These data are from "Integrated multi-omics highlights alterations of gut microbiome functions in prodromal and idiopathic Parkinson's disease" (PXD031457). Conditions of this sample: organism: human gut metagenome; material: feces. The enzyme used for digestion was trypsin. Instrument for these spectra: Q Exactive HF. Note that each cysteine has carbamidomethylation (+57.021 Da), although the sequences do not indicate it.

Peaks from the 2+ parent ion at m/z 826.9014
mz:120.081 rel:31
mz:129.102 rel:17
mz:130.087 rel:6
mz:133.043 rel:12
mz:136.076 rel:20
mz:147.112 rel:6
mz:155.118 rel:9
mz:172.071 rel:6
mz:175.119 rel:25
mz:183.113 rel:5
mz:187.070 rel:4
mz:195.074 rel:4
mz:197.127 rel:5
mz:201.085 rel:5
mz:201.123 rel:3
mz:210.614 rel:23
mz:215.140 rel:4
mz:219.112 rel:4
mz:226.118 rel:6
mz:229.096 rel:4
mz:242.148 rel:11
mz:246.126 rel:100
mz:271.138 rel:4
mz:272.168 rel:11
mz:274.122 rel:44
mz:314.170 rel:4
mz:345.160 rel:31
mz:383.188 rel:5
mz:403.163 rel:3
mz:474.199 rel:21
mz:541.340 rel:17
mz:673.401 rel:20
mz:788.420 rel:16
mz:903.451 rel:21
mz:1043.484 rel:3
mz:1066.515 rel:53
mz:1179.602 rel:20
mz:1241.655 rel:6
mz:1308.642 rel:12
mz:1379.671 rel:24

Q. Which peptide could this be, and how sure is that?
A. CIAEIYDDATAAAIR
Conf.: 99%

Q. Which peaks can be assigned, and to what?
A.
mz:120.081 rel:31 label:?
mz:129.102 rel:17 label:?
mz:130.087 rel:6 label:?
mz:133.043 rel:12 label:a1
mz:136.076 rel:20 label:imm. Y
mz:147.112 rel:6 label:?
mz:155.118 rel:9 label:?
mz:172.071 rel:6 label:?
mz:175.119 rel:25 label:y1
mz:183.113 rel:5 label:?
mz:187.070 rel:4 label:internal DA
mz:195.074 rel:4 label:?
mz:197.127 rel:5 label:?
mz:201.085 rel:5 label:internal AE
mz:201.123 rel:3 label:?
mz:210.614 rel:23 label:?
mz:215.140 rel:4 label:?
mz:219.112 rel:4 label:?
mz:226.118 rel:6 label:?
mz:229.096 rel:4 label:?
mz:242.148 rel:11 label:?
mz:246.126 rel:100 label:a2
mz:271.138 rel:4 label:?
mz:272.168 rel:11 label:?
mz:274.122 rel:44 label:b2
mz:314.170 rel:4 label:internal IAE
mz:345.160 rel:31 label:b3
mz:383.188 rel:5 label:?
mz:403.163 rel:3 label:?
mz:474.199 rel:21 label:b4
mz:541.340 rel:17 label:?
mz:673.401 rel:20 label:y7
mz:788.420 rel:16 label:y8
mz:903.451 rel:21 label:y9
mz:1043.484 rel:3 label:?
mz:1066.515 rel:53 label:y10
mz:1179.602 rel:20 label:y11
mz:1241.655 rel:6 label:?
mz:1308.642 rel:12 label:y12
mz:1379.671 rel:24 label:y13